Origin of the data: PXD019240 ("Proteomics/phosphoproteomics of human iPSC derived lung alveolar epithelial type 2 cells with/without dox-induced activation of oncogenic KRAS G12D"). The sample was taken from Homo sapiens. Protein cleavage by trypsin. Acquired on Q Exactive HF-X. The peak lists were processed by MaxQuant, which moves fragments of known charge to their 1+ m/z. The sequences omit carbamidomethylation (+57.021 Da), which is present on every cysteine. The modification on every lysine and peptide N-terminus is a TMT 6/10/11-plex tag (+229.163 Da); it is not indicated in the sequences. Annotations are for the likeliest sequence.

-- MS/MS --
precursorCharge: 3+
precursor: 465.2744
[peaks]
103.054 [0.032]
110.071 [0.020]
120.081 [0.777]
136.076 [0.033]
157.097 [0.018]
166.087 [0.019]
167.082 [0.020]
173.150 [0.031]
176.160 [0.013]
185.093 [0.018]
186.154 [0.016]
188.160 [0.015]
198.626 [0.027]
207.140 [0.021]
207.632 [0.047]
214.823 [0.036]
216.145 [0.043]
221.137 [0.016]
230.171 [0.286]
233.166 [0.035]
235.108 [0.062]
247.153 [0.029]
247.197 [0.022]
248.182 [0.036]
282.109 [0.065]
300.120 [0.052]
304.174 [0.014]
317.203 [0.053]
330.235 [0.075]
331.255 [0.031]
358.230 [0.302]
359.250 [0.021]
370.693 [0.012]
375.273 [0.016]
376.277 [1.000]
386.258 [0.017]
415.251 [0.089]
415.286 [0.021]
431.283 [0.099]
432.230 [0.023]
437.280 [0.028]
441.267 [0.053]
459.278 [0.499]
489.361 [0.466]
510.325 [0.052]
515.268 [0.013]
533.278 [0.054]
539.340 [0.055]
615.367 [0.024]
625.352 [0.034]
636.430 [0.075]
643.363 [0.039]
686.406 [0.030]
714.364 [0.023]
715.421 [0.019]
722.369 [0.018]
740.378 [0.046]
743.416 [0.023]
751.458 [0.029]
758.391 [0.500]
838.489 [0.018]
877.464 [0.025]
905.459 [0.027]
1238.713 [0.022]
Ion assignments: 376.277: y1 | 489.361: y2 | 636.430: y3 | 751.458: y4 | 838.489: y5 | 358.230: b1 | 459.278: b2 | 643.363: b4 | 758.391: b5 | 905.459: b6 | 359.250: y1-NH3 | 441.267: b2-H2O | 625.352: b4-H2O | 740.378: b5-H2O | 330.235: a1 | 431.283: a2 | 615.367: a4 | 877.464: a6 | 157.097: int PS-CO | 167.082: int PS-H2O | 185.093: int PS | 282.109: int PSD-H2O | 300.120: int PSD | 120.081: Imm-F | 230.171: intact tag
Leading candidate: QTPSDFLK (99%)
Modified residues: only the fixed ones; Formula: C58[13C]8H106N12[15N]2O18; Calculated mass: 1392.8019 Da; Error: -0.4 ppm; Share of listed intensity explained: 80%; Cleavages seen: 7 of 7; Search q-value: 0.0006; Protein: U6 snRNA-associated Sm-like protein LSm6 (LSM6, P62312); Residues: 6-13; Taxon: Homo sapiens